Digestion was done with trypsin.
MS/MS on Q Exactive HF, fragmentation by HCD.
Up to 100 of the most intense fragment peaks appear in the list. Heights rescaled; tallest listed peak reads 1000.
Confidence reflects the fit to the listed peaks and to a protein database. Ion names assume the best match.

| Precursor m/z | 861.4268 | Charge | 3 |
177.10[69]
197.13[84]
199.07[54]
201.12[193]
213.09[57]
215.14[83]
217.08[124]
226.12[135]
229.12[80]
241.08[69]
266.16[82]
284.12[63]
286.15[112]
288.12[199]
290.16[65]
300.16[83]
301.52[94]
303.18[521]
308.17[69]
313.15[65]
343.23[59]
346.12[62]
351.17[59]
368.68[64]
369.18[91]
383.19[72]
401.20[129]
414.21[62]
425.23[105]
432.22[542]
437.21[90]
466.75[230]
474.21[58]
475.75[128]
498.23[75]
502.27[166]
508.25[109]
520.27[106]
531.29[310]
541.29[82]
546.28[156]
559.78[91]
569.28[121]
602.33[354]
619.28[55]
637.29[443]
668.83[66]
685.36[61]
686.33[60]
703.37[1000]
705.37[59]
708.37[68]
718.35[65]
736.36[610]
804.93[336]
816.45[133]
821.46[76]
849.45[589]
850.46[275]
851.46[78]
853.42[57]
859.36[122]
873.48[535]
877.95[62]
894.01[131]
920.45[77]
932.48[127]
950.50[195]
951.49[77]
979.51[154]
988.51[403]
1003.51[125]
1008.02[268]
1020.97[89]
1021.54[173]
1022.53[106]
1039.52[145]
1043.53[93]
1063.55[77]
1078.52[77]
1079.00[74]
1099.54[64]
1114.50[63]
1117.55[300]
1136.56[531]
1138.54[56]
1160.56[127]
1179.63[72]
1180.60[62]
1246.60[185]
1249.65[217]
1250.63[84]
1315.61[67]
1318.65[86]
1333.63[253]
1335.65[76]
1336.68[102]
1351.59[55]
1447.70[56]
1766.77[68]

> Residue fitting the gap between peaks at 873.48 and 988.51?
Observed 115.03, residue mass 115.03, matched to aspartate (D).

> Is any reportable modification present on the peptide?
None to report.

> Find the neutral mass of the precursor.
Evaluating 3 × (m/z − 1.00728) gives 2581.259 Da.

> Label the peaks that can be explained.
303.18 y2 +QR, 432.22 y3 +E, 531.29 y4 +V, 602.33 y5 +A, 703.37 y6 +T, 816.45 y7 +I, 873.48 y8 +G, 988.51 y9 +D, 1117.55 y10 +E, 1246.60 y11 +E, 1333.63 y12 +S, 308.17 b3 +HGI, 437.21 b4 +E, 508.25 b5 +A, 637.29 b6 +E, 736.36 b7 +V, 368.68 b7²⁺, 849.45 b8 +L, 425.23 b8²⁺, 950.50 b9 +T, 475.75 b9²⁺, 1021.54 b10 +A, 1136.56 b11 +D, 1249.65 b12 +L, 1336.68 b13 +S, 668.83 b13²⁺, 286.15 y2-NH3, 414.21 y3-H2O, 685.36 y6-H2O, 1099.54 y10-H2O, 1315.61 y12-H2O, 290.16 b3-H2O, 619.28 b6-H2O, 718.35 b7-H2O, 932.48 b9-H2O, 466.75 b9-H2O²⁺, 1003.51 b10-H2O, 502.27 b10-H2O²⁺, 559.78 b11-H2O²⁺, 1318.65 b13-H2O, 1447.70 b14-H2O, 708.37 a7, 821.46 a8, 197.13 internal LT-H2O, 199.07 internal SE-H2O, 201.12 internal LS, 215.14 internal LT, 217.08 internal SE, 229.12 internal EV, 288.12 internal TAD, 300.16 internal GIE, 346.12 internal SEE, 401.20 internal LTAD

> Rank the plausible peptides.
HGIEAEVLTADLSEEDGITAVEQR, probability 0.99

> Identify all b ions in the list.
b3, b4, b5, b6, b7, b8, b9, b10, b11, b12 and b13.

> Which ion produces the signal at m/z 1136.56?
For m/z 1136.56, the assignment is b11: the first 11 residues (HGIEAEVLTAD), charge 1+.